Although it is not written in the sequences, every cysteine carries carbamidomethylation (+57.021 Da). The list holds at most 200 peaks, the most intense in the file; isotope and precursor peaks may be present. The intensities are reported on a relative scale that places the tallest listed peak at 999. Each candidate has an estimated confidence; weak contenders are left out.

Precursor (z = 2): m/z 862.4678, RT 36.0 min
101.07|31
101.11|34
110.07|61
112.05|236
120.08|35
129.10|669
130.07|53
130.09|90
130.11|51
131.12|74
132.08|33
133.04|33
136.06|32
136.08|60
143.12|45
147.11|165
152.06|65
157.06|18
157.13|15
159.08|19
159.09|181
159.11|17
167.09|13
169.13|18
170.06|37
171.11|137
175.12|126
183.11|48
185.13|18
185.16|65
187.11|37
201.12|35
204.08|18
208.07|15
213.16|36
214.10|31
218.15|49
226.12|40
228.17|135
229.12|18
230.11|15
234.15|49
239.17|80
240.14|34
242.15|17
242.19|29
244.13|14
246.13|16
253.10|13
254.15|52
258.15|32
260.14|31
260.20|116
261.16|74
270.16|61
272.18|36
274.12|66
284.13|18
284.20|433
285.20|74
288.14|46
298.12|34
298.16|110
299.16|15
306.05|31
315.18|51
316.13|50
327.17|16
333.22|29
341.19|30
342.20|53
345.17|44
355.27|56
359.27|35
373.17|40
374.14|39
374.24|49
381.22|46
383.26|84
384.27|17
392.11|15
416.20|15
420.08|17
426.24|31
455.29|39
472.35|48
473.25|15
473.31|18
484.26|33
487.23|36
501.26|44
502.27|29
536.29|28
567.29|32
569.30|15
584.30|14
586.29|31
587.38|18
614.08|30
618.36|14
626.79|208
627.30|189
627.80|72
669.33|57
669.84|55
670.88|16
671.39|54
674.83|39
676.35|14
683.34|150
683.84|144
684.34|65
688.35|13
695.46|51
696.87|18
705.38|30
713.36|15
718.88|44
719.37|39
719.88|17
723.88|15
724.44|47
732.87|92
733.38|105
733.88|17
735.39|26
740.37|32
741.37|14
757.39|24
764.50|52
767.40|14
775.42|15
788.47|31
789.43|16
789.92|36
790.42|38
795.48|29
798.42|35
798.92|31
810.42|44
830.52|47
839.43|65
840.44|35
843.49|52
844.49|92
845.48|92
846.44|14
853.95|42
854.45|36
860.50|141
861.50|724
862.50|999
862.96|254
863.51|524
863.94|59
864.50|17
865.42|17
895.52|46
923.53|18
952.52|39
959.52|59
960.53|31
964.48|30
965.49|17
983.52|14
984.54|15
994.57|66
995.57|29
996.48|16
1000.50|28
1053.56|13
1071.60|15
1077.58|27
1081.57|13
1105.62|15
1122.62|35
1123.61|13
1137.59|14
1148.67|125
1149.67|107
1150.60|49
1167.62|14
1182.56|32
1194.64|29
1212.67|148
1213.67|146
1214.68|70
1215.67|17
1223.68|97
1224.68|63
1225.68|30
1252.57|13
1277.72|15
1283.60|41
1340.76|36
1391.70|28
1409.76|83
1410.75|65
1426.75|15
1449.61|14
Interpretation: KWWTQAQAHDLVIK (almost certain)
Modified residues: none
Formula: C81H122N22O20
Share of listed intensity explained: 30%
Cleavages seen: 13 of 13
Protein: Apolipoprotein L1 (APOL1, O14791)
Position in protein: 233-246
Protein's organism: Homo sapiens
Labelled peaks:
mz,ion
129.10,y_1-H2O
626.79,b_10 2+
627.30,b_10 2+ isotope
159.09,immonium W
147.11,y_1
683.34,b_11 2+
683.84,b_11 2+ isotope
260.20,y_2
298.16,b_2-NH3
733.38,b_12 2+ isotope
1223.68,y_11
732.87,b_12 2+
130.09,y_1-NH3
1409.76,y_12
627.80,b_10 2+ 2nd isotope
994.57,y_9
684.34,b_11 2+ 2nd isotope
1410.75,y_12 isotope
1224.68,y_11 isotope
110.07,immonium H
315.18,b_2
130.11,y_1-H2O isotope
472.35,y_4
724.44,y_6
501.26,b_3
853.95,parent-NH3 2+
674.83,b_11-NH3 2+
790.42,y_13-NH3 2+ isotope
854.45,parent-NH3 2+ isotope
487.23,int. WTQA
789.92,y_13-NH3 2+
798.42,y_13 2+
1122.62,y_10
359.27,y_3
101.11,a_1
798.92,y_13 2+ isotope
101.07,immonium Q
705.38,y_12 2+
1225.68,y_11 2nd isotope
795.48,y_7
242.19,y_2-H2O
502.27,b_3 isotope
995.57,y_9 isotope
1000.50,b_8
696.87,y_12-NH3 2+
923.53,y_8
587.38,y_5
733.88,b_12 2+ 2nd isotope
723.88,b_12-H2O 2+
299.16,b_2-NH3 isotope
416.20,int. WTQ
584.30,b_4-H2O
1252.57,b_10

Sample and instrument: Species sampled: Homo sapiens. Sample details: run type: fraction series; strain: HCCLM3; material: cells; health: hepatocellular carcinoma; method: Q Exactive, data-dependent LC-MS/MS. Fragmentation type: HCD.